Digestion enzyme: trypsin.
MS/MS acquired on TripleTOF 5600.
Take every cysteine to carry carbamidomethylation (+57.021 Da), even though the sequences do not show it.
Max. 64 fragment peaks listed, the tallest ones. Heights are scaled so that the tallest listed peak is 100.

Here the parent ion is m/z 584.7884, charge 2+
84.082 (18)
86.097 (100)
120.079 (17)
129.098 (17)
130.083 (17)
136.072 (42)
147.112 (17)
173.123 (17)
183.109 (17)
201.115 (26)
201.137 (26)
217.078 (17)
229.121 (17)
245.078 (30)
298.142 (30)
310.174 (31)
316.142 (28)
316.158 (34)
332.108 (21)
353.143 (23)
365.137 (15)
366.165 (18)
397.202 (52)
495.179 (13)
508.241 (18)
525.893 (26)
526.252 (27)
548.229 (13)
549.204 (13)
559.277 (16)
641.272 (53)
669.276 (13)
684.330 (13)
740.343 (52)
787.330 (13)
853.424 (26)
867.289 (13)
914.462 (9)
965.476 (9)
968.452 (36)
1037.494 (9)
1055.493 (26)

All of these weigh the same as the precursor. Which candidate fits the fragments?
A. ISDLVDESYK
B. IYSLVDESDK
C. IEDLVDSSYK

A, i.e. ISDLVDESYK.

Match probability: 0.99
Ion assignments: imm(L/I) = 86.097; y5 = 641.272; y6 = 740.343; y3 = 397.202; y8 = 968.452; y2 = 310.174; b3-H2O = 298.142; y4 = 526.252; y7 = 853.424; y9 = 1055.493; int. DES = 332.108; y4-H2O = 508.241; y1 = 147.112; y9-H2O = 1037.494